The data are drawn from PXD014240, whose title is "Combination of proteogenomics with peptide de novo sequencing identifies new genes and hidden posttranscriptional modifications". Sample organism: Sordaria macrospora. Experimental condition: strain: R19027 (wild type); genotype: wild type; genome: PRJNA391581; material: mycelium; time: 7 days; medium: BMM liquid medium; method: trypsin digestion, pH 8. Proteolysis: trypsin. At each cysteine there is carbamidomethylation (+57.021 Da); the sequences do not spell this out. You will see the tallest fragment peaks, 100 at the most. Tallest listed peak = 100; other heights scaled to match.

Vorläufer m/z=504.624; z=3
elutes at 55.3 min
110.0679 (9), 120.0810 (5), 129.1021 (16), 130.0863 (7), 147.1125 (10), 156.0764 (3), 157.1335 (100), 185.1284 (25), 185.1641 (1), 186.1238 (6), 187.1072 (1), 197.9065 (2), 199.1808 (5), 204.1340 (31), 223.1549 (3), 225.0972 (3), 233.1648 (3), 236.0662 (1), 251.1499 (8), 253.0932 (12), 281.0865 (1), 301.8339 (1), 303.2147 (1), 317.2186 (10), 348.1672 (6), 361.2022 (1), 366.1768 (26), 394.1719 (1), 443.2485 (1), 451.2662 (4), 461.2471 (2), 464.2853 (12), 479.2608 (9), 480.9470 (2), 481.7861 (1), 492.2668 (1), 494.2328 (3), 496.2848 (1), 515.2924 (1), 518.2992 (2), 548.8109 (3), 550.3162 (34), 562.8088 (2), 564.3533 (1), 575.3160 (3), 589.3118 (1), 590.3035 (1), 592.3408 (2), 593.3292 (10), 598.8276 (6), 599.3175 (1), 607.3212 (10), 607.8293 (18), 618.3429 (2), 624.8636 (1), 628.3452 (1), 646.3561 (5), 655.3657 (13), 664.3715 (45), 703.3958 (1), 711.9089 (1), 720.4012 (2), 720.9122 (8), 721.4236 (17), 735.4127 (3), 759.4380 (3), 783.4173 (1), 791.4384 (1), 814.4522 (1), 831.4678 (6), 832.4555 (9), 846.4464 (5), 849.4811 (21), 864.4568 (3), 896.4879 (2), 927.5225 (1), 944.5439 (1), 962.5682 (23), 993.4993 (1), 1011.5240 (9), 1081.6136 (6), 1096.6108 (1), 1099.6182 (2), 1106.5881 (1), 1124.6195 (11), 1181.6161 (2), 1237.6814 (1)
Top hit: ALLDHLQKEFLGK (prob. 99%)
Modifications: none | Intensity explained: 82% | Backbone bonds with an ion: 12 of 12 | Source protein: Heat shock protein Hsp88 (SMACR_01721, A0A8S8ZYJ1) | Taxon: Sordaria macrospora | Precursor neutral mass: 1510.850 Da
Labelled peaks:
- 147.11: y1
- 204.13: y2
- 317.22: y3
- 464.29: y4
- 593.33: y5
- 721.42: y6
- 849.48: y7
- 962.57: y8
- 481.79: y8²⁺
- 1099.62: y9
- 550.32: y9²⁺
- 607.83: y10²⁺
- 664.37: y11²⁺
- 443.25: y11³⁺
- 720.91: y12²⁺
- 480.95: y12³⁺
- 185.13: b2
- 791.44: b7
- 129.10: y1-H2O
- 130.09: y1-NH3
- 186.12: y2-H2O
- 187.11: y2-NH3
- 575.32: y5-H2O
- 831.47: y7-H2O
- 832.46: y7-NH3
- 1081.61: y9-H2O
- 598.83: y10-H2O²⁺
- 599.32: y10-NH3²⁺
- 655.37: y11-H2O²⁺
- 711.91: y12-H2O²⁺
- 451.27: b8-H2O²⁺
- 646.36: b11-NH3²⁺
- 157.13: a2
- 223.15: HL-CO internal
- 225.10: DH-CO internal
- 251.15: HL internal
- 253.09: DH internal
- 366.18: LDH internal
- 479.26: LLDH internal
- 494.23: DHLQ internal
- 518.30: KEFL internal
- 120.08: F immonium